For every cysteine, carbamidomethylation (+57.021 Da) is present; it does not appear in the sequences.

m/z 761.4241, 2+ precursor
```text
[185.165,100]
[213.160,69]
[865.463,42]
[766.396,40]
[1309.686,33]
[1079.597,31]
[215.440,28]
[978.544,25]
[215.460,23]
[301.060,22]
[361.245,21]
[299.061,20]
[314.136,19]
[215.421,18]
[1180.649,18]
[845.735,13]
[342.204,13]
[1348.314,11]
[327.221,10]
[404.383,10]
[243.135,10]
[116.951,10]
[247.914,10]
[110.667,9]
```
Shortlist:
* VLETTLVEFETIK | 99%
Modified residues: none
Theoretical neutral mass: 1520.8338 Da
Precursor error: -0.1 ppm
Protein: Condensin complex subunit 2 (BRN1, P38170)
Position in protein: 162-174
Protein's organism: Saccharomyces cerevisiae
Observed mass: 1520.834 Da
Assignments:
```text
[185.165,100] a2
[213.160,69] b2
[865.463,42] y7
[766.396,40] y6
[1309.686,33] y11
[1079.597,31] y9
[215.440,28] none
[978.544,25] y8
[215.460,23] none
[301.060,22] none
[361.245,21] y3
[299.061,20] none
[314.136,19] none
[215.421,18] none
[1180.649,18] y10
[845.735,13] none
[342.204,13] b3
[1348.314,11] none
[327.221,10] none
[404.383,10] none
[243.135,10] internal LE
[116.951,10] none
[247.914,10] none
[110.667,9] none
```

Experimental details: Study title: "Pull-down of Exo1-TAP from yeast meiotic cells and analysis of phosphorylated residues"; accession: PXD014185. Sample species: Saccharomyces cerevisiae. Digestion was done with trypsin. Acquired on Q Exactive HF-X with HCD.